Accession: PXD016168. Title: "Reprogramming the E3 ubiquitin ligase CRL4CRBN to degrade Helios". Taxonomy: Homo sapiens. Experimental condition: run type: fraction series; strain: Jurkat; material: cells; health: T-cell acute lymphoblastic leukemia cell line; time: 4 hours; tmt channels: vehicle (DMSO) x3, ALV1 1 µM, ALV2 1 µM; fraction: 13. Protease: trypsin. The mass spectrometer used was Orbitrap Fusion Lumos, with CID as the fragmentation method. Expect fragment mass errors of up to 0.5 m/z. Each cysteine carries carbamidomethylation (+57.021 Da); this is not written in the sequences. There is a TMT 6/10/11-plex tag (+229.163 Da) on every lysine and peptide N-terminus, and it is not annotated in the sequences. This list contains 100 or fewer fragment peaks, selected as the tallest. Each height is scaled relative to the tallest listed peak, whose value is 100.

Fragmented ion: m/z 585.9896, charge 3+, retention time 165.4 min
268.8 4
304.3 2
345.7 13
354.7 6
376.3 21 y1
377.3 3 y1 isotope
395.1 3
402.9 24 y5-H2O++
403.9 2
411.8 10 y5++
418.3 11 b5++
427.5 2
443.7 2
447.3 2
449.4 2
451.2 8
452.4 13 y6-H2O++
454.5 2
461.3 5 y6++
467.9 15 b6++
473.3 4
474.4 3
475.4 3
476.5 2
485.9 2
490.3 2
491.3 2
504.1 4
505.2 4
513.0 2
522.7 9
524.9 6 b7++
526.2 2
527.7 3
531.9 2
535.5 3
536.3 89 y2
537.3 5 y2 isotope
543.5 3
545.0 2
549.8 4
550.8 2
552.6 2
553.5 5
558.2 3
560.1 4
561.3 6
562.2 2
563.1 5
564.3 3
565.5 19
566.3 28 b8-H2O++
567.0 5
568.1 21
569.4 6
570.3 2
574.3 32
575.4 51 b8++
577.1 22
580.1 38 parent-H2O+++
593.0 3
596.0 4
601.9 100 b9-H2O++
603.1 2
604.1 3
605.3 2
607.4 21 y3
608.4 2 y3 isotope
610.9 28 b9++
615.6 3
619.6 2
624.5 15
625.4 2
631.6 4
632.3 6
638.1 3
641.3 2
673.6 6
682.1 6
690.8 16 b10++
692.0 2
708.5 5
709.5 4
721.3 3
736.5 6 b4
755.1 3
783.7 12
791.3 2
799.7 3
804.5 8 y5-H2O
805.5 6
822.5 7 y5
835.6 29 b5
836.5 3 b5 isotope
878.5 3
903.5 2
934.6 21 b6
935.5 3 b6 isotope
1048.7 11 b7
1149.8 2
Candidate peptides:
1. VFEMVVNTACK (confidence 99%)
PTMs: only the fixed ones; Chemical formula: C72[13C]8H132N16[15N]2O21S2; Monoisotopic mass: 1754.9465 Da; Mass error: +0.3 ppm; Explained intensity: 62%; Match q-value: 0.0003; From protein: Structural maintenance of chromosomes protein 5 (SMC5, Q8IY18); Residues: 1033-1043; Protein's organism: Homo sapiens; Precursor neutral mass: 1754.947 Da; Residues whose order the peaks leave open: V1-M4